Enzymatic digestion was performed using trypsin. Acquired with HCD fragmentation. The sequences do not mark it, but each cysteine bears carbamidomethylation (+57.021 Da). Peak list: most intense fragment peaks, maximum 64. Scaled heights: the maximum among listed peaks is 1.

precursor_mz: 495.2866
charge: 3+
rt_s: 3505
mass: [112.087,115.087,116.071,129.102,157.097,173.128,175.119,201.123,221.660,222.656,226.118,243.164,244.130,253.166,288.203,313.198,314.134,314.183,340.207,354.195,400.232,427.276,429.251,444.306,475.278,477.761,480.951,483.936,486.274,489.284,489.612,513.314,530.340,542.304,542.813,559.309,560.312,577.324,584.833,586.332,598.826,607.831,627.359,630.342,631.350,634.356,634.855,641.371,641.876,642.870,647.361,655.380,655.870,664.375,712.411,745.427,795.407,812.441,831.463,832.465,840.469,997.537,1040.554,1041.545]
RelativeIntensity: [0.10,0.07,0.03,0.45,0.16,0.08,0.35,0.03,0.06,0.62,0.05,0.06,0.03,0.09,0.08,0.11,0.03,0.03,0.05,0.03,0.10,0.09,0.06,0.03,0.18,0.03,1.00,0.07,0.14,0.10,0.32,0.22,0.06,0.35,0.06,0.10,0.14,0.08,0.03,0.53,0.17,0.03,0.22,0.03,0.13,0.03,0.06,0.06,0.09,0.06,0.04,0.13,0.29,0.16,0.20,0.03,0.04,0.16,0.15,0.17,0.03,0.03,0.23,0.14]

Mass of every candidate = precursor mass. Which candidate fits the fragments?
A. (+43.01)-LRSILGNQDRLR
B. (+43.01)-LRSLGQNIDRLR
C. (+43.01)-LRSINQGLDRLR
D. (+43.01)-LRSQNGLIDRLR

Pick C, (+43.01)-LRSINQGLDRLR. b and y ion matches: 15 for A, 16 for B, 19 for C and 14 for D.

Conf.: firm
Ions assigned: 112.087: immonium R-NH3, 129.102: a1, 157.097: b1, 173.128: int. SI-CO, 175.119: y1, 201.123: int. SI, 222.656: y3²⁺, 288.203: y2, 313.198: b2, 314.183: b5²⁺, 400.232: b3, 427.276: y3-NH3, 429.251: y7²⁺, 444.306: y3, 477.761: y8-NH3²⁺, 486.274: y8²⁺, 489.284: parent-H2O³⁺, 489.612: parent-NH3³⁺, 513.314: b4, 542.304: y4-NH3, 542.813: y9²⁺, 577.324: y10-H2O²⁺, 586.332: y10²⁺, 598.826: b10²⁺, 627.359: b5, 655.380: b11²⁺, 655.870: y11-NH3²⁺, 664.375: y11²⁺, 712.411: y6-NH3, 795.407: b7-NH3, 812.441: b7, 840.469: y7-NH3, 1040.554: b9